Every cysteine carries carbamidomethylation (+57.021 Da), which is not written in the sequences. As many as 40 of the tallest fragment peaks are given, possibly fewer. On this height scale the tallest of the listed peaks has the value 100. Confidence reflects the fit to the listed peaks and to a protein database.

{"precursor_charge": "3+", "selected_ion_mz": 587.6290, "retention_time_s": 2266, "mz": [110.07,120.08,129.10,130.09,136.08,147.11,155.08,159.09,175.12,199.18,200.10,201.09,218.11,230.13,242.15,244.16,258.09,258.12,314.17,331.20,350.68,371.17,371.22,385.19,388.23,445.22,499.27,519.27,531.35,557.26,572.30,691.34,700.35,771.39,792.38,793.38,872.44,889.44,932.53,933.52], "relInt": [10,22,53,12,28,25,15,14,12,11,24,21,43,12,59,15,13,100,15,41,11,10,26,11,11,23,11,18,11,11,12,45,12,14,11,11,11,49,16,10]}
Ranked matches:
1) VGRMQQATPCIWWK: 99%
Error: +0.1 ppm
Intensity explained: 33%
Cleavages seen: 7 of 13
Measured neutral mass: 1759.865 Da
Interpreted peaks: {"147.11": "y1", "519.27": "y3", "792.38": "y5", "889.44": "y6", "445.22": "y6^2", "572.30": "b5", "700.35": "b6", "350.68": "b6^2", "771.39": "b7", "872.44": "b8", "130.09": "y1-17", "129.10": "a2", "557.26": "internal PCIW", "159.09": "immonium W", "793.38": "y5 isotope"}

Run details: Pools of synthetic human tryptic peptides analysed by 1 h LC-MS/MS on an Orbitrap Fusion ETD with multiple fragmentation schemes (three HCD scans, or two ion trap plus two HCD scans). Experimental condition: run type: standard. Fragmentation was carried out by HCD. These are synthetic peptides, not a digest.